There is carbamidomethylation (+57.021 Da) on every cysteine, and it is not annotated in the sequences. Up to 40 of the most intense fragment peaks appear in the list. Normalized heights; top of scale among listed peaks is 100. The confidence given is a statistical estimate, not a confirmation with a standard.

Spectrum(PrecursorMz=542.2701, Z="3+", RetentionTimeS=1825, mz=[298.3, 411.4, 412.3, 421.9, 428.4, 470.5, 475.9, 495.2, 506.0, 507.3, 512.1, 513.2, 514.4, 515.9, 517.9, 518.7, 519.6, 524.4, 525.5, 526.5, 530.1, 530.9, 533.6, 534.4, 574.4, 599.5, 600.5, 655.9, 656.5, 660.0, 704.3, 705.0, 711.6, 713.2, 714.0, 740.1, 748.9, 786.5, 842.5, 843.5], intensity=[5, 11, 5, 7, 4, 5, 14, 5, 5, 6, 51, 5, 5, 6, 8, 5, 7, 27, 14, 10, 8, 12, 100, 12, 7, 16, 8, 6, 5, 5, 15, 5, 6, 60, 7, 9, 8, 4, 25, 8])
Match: AENIKTEQHYYTK (confident, 99%)
Molecular formula: C72H109N19O24 | Calculated mass: 1623.7893 Da | Precursor error: -0.5 ppm | Share of listed intensity explained: 25% | Bond coverage: 6 of 12 | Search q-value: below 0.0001 | From protein: Uncharacterized protein (NWMN_0996, A0A0H3K815) | Species: Staphylococcus aureus | Precursor neutral mass: 1623.788 Da | Order taken from the database: A1-E2, K5-E7, Q8-H9, Y10-T12
Ion assignments: y4+ = 574.4, y9++ = 599.5, y10++ = 655.9, y11++ = 713.2, b4+ = 428.4, b7+ = 786.5, b12++ = 740.1, y3+ or y6-H2O++ = 411.4, y7-H2O++ or y11+++ = 475.9

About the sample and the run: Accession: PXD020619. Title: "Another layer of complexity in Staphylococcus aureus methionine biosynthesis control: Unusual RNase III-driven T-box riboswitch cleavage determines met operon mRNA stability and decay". Sample species: Staphylococcus aureus subsp. aureus str. Newman. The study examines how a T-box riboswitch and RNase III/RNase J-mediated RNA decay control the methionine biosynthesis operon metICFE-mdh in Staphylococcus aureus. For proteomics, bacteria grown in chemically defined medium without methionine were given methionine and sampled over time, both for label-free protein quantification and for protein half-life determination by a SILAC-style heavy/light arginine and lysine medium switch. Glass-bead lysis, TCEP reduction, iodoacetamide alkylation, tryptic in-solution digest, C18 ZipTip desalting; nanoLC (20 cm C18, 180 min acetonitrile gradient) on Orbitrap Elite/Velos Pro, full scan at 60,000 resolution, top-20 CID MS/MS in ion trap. Protein digestion was performed with trypsin. MS2 fragmentation method: CID. Expect fragment mass errors of up to 0.5 m/z.